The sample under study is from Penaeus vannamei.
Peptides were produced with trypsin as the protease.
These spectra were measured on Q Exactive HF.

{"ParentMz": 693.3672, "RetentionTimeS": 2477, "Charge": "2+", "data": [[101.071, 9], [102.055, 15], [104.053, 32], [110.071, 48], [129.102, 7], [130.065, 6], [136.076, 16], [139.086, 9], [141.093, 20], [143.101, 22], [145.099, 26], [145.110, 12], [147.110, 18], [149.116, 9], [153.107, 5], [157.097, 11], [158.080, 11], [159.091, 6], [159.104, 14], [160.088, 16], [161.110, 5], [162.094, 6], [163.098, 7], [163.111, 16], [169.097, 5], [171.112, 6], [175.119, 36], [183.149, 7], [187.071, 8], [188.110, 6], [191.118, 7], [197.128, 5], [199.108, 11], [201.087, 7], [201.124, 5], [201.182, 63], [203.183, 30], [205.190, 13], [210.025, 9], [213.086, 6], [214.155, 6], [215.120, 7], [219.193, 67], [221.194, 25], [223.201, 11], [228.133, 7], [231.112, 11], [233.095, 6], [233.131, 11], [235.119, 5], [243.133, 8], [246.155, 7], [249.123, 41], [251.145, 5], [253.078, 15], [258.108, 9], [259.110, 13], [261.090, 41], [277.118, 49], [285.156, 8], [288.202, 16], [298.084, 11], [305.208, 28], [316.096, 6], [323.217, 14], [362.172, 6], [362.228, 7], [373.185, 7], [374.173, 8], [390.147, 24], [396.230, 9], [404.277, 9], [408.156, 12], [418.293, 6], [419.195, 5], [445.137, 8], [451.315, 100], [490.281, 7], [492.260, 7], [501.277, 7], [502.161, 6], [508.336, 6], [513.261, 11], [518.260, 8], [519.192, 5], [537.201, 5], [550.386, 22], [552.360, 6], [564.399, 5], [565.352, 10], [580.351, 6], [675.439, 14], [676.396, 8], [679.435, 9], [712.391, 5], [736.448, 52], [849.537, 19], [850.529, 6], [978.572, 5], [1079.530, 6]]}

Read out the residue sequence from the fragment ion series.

Precursor (2+) at m/z 693.3672: neutral mass 1384.720 Da.

y ladder, starting at 19.018 for water plus a proton, read from the C-terminus:
y1 451.315: +432.297 = K(+304.21)
y2 550.386: +99.071 = V
y3 679.435: +129.049 = E
y4 736.448: +57.013 = G
y5 849.537: +113.089 = L/I
y6 978.572: +129.035 = E
What remains between the final y ion and the whole peptide (MH+)? 407.16 = a stretch of undetermined residues

Reading from the N-terminal end, the b series starts at a proton (1.007):
b2 277.118: +276.111 = possibly E + F
b3 408.156: +131.038 = M
b4 537.201: +129.045 = E

Combined: <gap 276.111>MELGEVK(+304.21). These steps give only the mass of each gap. Each L may be isoleucine.

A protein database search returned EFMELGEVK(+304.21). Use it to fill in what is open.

- EF: calculated 276.111, observed 276.111
Whole peptide: calculated 1384.722 Da, measured 1384.720.

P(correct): 99%
Annotation:
a1	102.055
imm(M)	104.053
a2	249.123
b2-H2O	259.110
b2	277.118
MEL internal	374.173
b3-H2O	390.147
b3	408.156
y1	451.315
b4-H2O	519.192
b4	537.201
y2	550.386
y3	679.435
y4	736.448
y5	849.537
y6	978.572